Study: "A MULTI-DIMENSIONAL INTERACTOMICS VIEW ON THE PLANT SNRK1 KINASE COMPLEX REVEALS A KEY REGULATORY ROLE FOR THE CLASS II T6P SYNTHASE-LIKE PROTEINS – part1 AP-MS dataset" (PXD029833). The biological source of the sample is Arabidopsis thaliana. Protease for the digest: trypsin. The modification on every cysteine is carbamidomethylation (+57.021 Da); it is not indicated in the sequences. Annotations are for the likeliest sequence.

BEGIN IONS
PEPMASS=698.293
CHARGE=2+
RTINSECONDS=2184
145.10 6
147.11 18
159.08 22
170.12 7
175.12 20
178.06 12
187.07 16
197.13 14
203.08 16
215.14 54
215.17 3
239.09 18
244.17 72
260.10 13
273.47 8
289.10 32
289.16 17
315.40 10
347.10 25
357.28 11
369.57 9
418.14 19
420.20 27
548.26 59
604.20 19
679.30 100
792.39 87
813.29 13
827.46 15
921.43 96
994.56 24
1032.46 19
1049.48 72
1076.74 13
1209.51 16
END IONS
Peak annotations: 159.08 is a2 | 175.12 is y1 | 187.07 is b2 | 260.10 is internal-MQ | 289.10 is internal-CQ | 289.16 is y2 | 347.10 is b3 | 418.14 is internal-CQE | 420.20 is y3 | 548.26 is y4 | 604.20 is b5 | 679.30 is y5 | 792.39 is y6 | 921.43 is y7 | 1032.46 is y8-NH3 | 1049.48 is y8 | 1209.51 is y9
Ranking: {"DACQELMQMNR": 0.99}
Backbone bonds with an ion: 9 of 10 | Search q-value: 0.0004 | Precursor neutral mass: 1394.571 Da | Order taken from the database: D1-A2